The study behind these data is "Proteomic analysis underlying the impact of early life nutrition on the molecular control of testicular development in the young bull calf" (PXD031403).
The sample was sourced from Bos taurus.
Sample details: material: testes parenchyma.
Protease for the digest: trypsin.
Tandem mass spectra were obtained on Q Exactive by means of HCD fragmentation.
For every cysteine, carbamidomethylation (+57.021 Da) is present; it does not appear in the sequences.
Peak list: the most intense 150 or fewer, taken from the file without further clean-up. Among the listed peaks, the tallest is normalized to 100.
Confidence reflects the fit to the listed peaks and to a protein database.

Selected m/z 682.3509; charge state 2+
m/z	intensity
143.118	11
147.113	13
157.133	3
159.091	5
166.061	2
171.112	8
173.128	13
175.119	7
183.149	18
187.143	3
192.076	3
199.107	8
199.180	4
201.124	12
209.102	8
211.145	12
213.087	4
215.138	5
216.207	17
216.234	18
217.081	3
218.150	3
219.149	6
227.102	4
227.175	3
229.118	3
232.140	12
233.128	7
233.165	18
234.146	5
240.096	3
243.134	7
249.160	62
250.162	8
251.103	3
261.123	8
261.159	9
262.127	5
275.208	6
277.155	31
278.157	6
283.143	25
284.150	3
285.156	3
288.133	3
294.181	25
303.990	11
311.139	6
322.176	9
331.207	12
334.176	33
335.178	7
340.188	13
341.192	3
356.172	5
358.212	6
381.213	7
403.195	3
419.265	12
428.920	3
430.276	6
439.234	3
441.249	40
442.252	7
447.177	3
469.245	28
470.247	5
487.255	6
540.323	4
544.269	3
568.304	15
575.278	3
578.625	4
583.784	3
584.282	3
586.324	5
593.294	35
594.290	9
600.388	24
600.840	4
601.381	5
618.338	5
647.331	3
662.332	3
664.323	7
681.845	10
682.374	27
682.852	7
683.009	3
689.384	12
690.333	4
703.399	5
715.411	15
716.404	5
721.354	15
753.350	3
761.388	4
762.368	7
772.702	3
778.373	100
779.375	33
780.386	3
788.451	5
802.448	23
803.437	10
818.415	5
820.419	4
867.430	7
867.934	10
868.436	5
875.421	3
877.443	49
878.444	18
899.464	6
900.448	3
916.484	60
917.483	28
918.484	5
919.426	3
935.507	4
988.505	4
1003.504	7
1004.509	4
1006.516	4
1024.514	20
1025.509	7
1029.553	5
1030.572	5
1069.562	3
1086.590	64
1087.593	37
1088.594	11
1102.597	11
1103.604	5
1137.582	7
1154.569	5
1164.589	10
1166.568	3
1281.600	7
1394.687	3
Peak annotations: 147.113 y1 +K | 234.146 y2 +S | 381.213 y3 +F | 593.294 y5 +PD | 664.323 y6 +A | 721.354 y7 +G | 778.373 y8 +G | 877.443 y9 +V | 1024.514 y10 +F | 1137.582 y11 +L | 227.102 b2 +EP | 340.188 b3 +L | 487.255 b4 +F | 586.324 b5 +V | 575.278 y5-H2O | 1006.516 y10-H2O | 322.176 b3-H2O | 469.245 b4-H2O | 568.304 b5-H2O | 199.107 a2 | 285.156 internal VGGA | 358.212 internal PLF | 341.192 b3 iso1 | 470.247 b4-H2O iso1 | 779.375 y8 iso1 | 878.444 y9 iso1 | 1025.509 y10 iso1
Proposed sequence: EPLFVGGAPDFSK 99%
Chemical formula: C64H94N14O19
Monoisotopic mass: 1362.6820 Da
Precursor mass error: +3.9 ppm
Share of listed intensity explained: 28%
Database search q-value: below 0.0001
Protein match: Agrin (AGRN, A0A3Q1LTY7)
Another precursor seems to contribute: YLGINSDGLVVGR (2+), giving 175.119 y1 | 232.140 y2 | 277.155 b2 | 331.207 y3 | 334.176 b3 | 430.276 y4 | 600.388 y6 | 715.411 y7 | 802.448 y8 | 916.484 y9 | 1086.590 y11